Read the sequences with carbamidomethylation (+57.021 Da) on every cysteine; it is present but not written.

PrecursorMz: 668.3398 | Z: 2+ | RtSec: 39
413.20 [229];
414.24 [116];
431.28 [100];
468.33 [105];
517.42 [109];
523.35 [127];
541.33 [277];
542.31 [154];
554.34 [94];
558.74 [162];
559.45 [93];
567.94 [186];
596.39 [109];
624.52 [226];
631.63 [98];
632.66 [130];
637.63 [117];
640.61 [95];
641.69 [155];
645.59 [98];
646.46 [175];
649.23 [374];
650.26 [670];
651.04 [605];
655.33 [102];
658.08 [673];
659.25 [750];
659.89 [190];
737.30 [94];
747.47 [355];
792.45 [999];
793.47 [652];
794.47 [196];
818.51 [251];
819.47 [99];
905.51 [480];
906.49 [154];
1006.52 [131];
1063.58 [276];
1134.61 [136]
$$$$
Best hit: SNAGTSATESLGIK (prob. 0.99)
Modified residues: none
Formula: C54H94N16O23
Monoisotopic mass: 1334.6678 Da
Precursor mass error: -2.0 ppm
Matched intensity: 31%
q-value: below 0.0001
Peak identities: 517.42 -> y5 | 646.46 -> y6 +E | 747.47 -> y7 +T | 818.51 -> y8 +A | 905.51 -> y9 +S | 1006.52 -> y10 +T | 1063.58 -> y11 +G | 1134.61 -> y12 +A | 567.94 -> y12++ | 431.28 -> b5 | 413.20 -> b5-H2O | 659.25 -> prec-H2O++

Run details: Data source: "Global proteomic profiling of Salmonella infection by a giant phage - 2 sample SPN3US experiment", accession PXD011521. Proteins were subjected to digestion with trypsin. Analysis was carried out on LTQ Orbitrap Velos. MS2 resolution: low (0.5 m/z tolerance).